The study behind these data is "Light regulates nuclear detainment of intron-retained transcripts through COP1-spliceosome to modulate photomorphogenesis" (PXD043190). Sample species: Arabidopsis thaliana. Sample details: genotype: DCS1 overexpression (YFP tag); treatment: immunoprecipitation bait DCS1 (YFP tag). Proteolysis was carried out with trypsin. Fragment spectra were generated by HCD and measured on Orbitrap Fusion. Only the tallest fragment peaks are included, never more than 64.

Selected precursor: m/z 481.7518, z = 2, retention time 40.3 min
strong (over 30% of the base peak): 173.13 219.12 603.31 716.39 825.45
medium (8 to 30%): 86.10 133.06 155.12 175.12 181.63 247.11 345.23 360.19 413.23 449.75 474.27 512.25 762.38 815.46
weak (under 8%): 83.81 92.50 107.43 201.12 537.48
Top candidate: M[Oxidation]VIEELGR (prob. 0.99)
Modifications: oxidation on M1; Formula: C40H71N11O14S; Calculated mass: 961.4903 Da; Matched intensity: 66%; Precursor neutral mass: 961.489 Da; Cleavage: one end was not made by the enzyme; Residues the ladder does not order: L6-G7
Fragment annotation: 175.12 y1, 345.23 y3, 474.27 y4, 603.31 y5, 716.39 y6, 815.46 y7, 247.11 b2, 360.19 b3, 219.12 a2, 449.75 precursor-CH4SO++, 86.10 Imm-L/I